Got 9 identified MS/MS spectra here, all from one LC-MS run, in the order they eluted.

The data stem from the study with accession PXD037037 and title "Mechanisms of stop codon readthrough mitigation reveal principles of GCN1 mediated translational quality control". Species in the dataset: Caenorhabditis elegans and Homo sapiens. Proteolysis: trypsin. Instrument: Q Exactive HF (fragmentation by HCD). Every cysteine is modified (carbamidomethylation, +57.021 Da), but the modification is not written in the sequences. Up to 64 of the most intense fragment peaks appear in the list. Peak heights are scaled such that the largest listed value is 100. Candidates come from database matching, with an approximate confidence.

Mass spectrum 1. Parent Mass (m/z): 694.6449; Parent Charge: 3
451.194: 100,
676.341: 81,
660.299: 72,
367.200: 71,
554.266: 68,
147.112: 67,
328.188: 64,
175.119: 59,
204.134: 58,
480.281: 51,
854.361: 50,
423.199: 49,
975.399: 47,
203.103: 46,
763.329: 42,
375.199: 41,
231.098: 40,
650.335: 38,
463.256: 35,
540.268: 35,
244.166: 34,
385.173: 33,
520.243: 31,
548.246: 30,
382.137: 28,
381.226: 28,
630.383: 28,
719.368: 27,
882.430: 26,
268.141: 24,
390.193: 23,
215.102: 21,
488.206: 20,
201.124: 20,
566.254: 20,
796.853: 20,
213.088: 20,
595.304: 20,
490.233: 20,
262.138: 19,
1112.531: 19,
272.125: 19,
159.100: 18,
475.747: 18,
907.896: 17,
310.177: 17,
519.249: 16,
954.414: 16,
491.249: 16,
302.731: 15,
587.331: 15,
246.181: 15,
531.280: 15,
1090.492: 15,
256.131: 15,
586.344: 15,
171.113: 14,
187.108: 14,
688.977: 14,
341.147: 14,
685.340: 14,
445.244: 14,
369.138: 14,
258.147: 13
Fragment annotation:
y1	175.119
y3	375.199
y4	490.233
y7	763.329
y9	975.399
y9++	488.206
y16++	907.896
b2	268.141
b5	650.335
b6++	390.193
b9++	554.266
b11++	660.299
b14++	796.853
b15++	854.361
b17++	954.414
b9-NH3	1090.492
precursor-NH3+++	688.977
Rank 1: (pyro)-QRPREEQAEPDGTDDAER
Confidence in the match: 0.90

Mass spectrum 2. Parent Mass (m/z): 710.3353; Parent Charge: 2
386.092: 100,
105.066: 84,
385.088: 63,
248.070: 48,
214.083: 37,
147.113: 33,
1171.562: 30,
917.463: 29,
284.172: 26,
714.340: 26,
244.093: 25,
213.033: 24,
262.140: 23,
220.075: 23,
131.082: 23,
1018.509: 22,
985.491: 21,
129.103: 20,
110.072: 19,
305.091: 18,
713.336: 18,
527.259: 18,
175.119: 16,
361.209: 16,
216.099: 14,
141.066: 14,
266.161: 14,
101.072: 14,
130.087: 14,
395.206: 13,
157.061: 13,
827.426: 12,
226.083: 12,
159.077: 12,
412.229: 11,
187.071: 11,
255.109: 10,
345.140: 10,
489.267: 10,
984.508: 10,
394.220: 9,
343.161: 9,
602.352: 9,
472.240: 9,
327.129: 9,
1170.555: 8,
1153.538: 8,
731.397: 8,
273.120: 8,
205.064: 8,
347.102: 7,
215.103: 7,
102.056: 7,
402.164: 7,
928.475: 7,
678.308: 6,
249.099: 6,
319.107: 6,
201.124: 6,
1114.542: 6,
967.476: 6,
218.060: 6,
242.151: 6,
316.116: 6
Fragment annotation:
y1	147.113
y2	262.140
y3	361.209
y4	489.267
y5	602.352
y6	731.397
y8	917.463
y9	1018.509
b2	159.077
b3	273.120
b4	402.164
y1-H2O	129.103
y1-NH3	130.087
y4-NH3	472.240
b2-H2O	141.066
b3-H2O	255.109
a2	131.082
GEE internal	316.116
TNE-H2O internal	327.129
QVD internal	343.161
TNE internal	345.140
Imm-Q	101.072
Imm-E	102.056
Rank 1: GTNETGEELQVDK
Confidence in the match: 0.99
Probable second peptide in the scan: SCGEGTIWDQHK [z=2] - b2 248.070, y2 284.172, b3 305.091, y3 412.229, y4 527.259, y5 713.336, y10 1170.555

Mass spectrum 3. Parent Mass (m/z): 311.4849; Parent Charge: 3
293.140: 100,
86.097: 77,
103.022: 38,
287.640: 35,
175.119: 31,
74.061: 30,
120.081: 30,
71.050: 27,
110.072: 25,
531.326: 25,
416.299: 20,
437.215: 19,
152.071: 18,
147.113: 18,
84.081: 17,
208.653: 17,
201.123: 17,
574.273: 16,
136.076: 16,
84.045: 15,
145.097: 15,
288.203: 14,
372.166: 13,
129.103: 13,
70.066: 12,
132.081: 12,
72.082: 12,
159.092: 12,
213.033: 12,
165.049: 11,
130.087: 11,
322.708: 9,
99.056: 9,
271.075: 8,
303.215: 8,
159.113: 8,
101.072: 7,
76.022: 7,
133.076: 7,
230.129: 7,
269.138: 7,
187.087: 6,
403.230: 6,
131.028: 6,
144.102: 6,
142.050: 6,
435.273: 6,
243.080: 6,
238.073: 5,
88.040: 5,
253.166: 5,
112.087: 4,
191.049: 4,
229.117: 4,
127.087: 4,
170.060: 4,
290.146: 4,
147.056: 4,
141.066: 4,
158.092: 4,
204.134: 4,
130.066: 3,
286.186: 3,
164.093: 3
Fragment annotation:
y1	175.119
y2	290.146
y3	437.215
y4	574.273
y4++	287.640
y1-NH3	158.092
y5-NH3++	372.166
a1	74.061
a2	145.097
Imm-D	88.040
Imm-H	110.072
Imm-R-NH3	112.087
Imm-F	120.081
Imm-W	159.092
Rank 1: TAWHFDR
Confidence in the match: 0.99

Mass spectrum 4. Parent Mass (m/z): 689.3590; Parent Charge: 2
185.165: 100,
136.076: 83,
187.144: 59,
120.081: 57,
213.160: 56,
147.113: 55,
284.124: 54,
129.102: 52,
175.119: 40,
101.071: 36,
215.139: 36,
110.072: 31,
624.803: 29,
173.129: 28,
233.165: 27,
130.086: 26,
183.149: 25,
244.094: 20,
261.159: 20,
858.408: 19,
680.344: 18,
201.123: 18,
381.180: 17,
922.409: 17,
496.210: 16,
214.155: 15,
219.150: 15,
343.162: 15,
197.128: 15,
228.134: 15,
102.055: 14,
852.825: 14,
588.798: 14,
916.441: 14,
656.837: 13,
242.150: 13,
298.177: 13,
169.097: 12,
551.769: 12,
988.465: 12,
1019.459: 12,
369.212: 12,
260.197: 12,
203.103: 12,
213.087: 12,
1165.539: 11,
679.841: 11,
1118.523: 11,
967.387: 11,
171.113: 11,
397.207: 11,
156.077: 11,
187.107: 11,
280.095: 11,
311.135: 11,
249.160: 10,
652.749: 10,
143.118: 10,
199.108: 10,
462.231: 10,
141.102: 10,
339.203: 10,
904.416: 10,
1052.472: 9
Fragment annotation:
y1	147.113
y3	381.180
y4	496.210
y9	1052.472
y10	1165.539
b2	213.160
y1-H2O	129.102
y1-NH3	130.086
y9-CH4SO	988.465
a2	185.165
precursor-H2O++	680.344
Rank 1: LVLNNNTIDSM(ox)K
Confidence in the match: 0.90

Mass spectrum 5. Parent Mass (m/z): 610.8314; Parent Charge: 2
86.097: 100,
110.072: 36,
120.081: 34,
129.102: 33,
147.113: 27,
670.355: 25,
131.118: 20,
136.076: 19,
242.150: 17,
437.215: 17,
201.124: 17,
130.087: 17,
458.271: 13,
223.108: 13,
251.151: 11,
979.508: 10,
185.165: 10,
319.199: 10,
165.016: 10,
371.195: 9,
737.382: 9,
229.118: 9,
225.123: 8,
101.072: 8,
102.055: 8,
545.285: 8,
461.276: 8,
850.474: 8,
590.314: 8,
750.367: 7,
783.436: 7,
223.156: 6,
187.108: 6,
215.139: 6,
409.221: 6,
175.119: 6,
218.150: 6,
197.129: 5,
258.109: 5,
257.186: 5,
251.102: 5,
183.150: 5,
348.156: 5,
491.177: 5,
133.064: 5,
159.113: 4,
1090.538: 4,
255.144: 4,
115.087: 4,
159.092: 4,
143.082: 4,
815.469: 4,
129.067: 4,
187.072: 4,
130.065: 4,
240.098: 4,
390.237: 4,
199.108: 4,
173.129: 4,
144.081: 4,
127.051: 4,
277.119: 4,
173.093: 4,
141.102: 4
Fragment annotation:
y1	147.113
y2	218.150
y3	319.199
y4	390.237
y5	461.276
y6	590.314
y7	737.382
y8	850.474
y9	979.508
b2	242.150
b3	371.195
y1-H2O	129.102
y1-NH3	130.087
y2-NH3	201.124
y10-NH3	1090.538
y10-H2O++	545.285
b2-NH3	225.123
AA-CO internal	115.087
AA internal	143.082
AT internal	173.093
QE-H2O internal	240.098
QE internal	258.109
FE internal	277.119
FEA internal	348.156
Imm-L/I	86.097
Imm-Q	101.072
Imm-E	102.055
Imm-F	120.081
Rank 1: IQELFEAATAK
Confidence in the match: 0.99
Probable second peptide in the scan: DALHIPDSVPR [z=2] - y1 175.119, b2 187.072, b4 437.215, y4 458.271, y6 670.355, y7 783.436

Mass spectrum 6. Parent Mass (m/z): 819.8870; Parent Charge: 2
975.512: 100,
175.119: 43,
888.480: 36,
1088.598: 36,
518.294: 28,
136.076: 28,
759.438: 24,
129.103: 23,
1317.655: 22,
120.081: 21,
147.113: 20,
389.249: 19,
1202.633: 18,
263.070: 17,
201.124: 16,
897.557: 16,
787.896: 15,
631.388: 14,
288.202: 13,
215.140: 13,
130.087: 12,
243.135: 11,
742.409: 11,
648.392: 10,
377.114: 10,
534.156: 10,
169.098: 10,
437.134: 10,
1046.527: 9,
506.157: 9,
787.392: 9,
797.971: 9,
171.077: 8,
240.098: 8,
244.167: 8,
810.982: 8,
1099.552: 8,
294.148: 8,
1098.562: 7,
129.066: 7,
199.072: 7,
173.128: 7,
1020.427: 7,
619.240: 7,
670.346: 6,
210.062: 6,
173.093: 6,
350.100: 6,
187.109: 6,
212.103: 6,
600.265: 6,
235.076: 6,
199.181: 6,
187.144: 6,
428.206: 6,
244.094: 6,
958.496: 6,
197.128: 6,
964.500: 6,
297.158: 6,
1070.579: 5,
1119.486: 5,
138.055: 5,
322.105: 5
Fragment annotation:
y1	175.119
y2	288.202
y3	389.249
y4	518.294
y5	631.388
y6	759.438
y7	888.480
y8	975.512
y9	1088.598
y10	1202.633
y11	1317.655
b3	322.105
b4	437.134
y6-NH3	742.409
y8-NH3	958.496
y9-H2O	1070.579
b5-NH3	534.156
b6-CH4SO	600.265
LS-CO internal	173.128
TL-CO internal	187.144
TL-H2O internal	197.128
LS internal	201.124
TL internal	215.140
SM(ox) internal	235.076
IE internal	243.135
M(ox)D internal	263.070
SM(ox)D internal	350.100
M(ox)DN internal	377.114
Rank 1: SSM(ox)DNLSEQIETLR
Confidence in the match: 0.99

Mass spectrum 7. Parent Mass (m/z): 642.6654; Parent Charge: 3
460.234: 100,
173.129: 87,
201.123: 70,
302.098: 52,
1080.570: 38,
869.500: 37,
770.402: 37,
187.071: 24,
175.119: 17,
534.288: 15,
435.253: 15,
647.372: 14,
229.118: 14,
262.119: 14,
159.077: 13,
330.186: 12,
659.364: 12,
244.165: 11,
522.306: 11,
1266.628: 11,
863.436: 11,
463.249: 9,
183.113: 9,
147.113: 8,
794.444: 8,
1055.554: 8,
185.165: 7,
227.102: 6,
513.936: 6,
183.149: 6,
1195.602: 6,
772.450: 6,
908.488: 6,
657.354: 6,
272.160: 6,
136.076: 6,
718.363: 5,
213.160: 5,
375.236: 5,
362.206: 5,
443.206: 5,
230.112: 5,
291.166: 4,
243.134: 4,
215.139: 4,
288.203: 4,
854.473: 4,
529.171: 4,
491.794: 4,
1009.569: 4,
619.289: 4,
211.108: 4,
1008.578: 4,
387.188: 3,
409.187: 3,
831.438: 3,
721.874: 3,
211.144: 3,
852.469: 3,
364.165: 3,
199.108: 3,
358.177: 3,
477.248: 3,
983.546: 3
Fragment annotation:
y1	175.119
y4	460.234
y11++	657.354
y12++	721.874
y13++	770.402
y15++	863.436
b2	201.123
b3	272.160
b4	387.188
y4-NH3	443.206
b2-H2O	183.113
a2	173.129
a3	244.165
AD-CO internal	159.077
AD internal	187.071
PE-CO internal	199.108
EI-CO internal	215.139
PE internal	227.102
EI internal	243.134
Rank 1: SLADPEVQEILRDPGMR
Confidence in the match: 0.99
Probable second peptide in the scan: EVFNFLATAGSK [z=2] - y1 147.113, b2 229.118, y3 291.166, y4 362.206, y5 463.249, y6 534.288, y7 647.372, y8 794.444, y9 908.488, y10 1055.554

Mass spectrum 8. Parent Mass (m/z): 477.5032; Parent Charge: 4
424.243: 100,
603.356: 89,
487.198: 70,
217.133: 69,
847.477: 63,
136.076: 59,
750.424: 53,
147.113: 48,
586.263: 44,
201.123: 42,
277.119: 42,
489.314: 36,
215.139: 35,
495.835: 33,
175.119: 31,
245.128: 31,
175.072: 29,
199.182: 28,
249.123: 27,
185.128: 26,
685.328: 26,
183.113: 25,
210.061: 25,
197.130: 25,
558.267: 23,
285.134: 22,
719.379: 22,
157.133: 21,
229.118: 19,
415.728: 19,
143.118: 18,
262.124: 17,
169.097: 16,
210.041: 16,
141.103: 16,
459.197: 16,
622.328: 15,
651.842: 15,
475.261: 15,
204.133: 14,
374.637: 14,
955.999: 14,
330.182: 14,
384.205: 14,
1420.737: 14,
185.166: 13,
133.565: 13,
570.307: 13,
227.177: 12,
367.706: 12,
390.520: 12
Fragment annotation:
y1	147.113
y4	489.314
y5	603.356
y6	750.424
y7	847.477
y7++	424.243
b4	487.198
b5	586.263
b6	685.328
y7-NH3++	415.728
a2	175.072
a4	459.197
a5	558.267
FHV internal	384.205
Rank 1: DSFHVVFEVPFNSVRK
Confidence in the match: 0.99

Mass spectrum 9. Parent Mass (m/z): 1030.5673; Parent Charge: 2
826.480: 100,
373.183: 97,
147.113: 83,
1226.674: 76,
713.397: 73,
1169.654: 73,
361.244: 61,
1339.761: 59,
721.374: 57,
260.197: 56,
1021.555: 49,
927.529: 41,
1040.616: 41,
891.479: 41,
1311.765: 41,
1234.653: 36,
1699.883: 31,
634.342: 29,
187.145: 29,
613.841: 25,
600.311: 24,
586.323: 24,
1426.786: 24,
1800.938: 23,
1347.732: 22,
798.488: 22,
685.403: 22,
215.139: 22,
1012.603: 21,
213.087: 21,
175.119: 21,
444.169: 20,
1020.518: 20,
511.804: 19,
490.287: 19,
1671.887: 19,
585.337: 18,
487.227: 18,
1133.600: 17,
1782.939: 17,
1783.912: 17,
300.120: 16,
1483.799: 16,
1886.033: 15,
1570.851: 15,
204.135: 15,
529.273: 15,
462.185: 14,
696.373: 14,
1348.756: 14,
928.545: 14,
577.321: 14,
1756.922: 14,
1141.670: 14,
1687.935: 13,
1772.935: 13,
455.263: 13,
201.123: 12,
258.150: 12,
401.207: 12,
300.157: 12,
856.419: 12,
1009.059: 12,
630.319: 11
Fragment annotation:
y1	147.113
y2	260.197
y3	361.244
y4	490.287
y5	577.321
y6	634.342
y7	721.374
y9	891.479
y10	1020.518
y11	1133.600
y12	1234.653
y13	1347.732
y16	1687.935
b3	373.183
b4	487.227
b5	600.311
b6	713.397
b7	826.480
b8	927.529
b9	1040.616
b10	1169.654
b10++	585.337
b11	1226.674
b11++	613.841
b12	1339.761
b13	1426.786
b14	1483.799
b15	1570.851
b16	1699.883
b17	1800.938
y18-H2O	1886.033
b6-NH3	696.373
b9-H2O++	511.804
b17-H2O	1782.939
b17-NH3	1783.912
a6	685.403
a7	798.488
a12	1311.765
a16	1671.887
a17	1772.935
precursor-H2O++	1021.555
IT-CO internal	187.145
IS internal	201.123
IT internal	215.139
LEG internal	300.157
Rank 1: RTDNLIITLEGISGSETIK
Confidence in the match: 0.99